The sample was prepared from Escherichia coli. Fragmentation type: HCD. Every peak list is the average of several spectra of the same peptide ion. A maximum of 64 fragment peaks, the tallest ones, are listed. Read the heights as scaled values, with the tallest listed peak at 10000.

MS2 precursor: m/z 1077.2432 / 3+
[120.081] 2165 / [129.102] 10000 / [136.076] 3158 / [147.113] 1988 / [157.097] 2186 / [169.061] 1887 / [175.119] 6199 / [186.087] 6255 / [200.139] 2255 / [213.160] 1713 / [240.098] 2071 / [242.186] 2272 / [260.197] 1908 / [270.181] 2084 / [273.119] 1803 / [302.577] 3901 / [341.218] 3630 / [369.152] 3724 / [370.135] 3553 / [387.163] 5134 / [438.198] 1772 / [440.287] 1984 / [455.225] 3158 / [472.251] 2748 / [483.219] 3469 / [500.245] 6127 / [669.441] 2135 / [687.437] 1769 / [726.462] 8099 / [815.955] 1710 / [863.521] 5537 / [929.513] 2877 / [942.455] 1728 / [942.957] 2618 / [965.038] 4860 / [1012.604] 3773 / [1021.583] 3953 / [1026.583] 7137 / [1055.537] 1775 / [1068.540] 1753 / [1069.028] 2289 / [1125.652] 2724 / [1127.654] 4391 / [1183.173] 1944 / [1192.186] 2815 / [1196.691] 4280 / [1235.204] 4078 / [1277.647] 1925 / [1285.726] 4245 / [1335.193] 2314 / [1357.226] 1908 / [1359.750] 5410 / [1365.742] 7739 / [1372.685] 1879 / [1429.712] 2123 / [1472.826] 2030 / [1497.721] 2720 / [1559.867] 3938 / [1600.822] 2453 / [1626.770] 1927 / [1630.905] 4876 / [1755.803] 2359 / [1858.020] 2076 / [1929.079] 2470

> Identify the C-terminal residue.
Arginine (R).

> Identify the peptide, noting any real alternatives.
{"ANSNIC(+57.02)TSQVLLANIASLYAVYHGPVGLKR": "99%"}

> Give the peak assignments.
129.102 -> internal-VG-CO, 726.462 -> y(7), 1365.742 -> y(25)^2+, 1026.583 -> y(9), 186.087 -> b(2), 175.119 -> y(1), 500.245 -> b(5), 863.521 -> y(8), 1359.750 -> y(12), 387.163 -> b(4), 1630.905 -> y(15), 965.038 -> y(18)^2+, 1127.654 -> y(21)^2+, 1196.691 -> y(11), 1285.726 -> y(24)^2+, 1235.204 -> y(23)^2+, 1021.583 -> y(19)^2+, 1559.867 -> y(14), 369.152 -> b(4)-H2O, 341.218 -> internal-QVL, 370.135 -> b(4)-NH3, 483.219 -> b(5)-NH3, 136.076 -> immonium Y, 929.513 -> y(17)^2+, 472.251 -> a(5), 1125.652 -> y(10), 1929.079 -> y(18), 242.186 -> internal-LK, 200.139 -> y(3)-NH3^2+, 157.097 -> internal-VG, 669.441 -> y(6), 270.181 -> internal-VGL, 1858.020 -> y(17), 1472.826 -> y(13), 1183.173 -> y(22)-NH3^2+, 1357.226 -> y(25)-NH3^2+, 169.061 -> b(2)-NH3, 1372.685 -> b(13), 273.119 -> b(3), 213.160 -> internal-VL, 815.955 -> y(15)^2+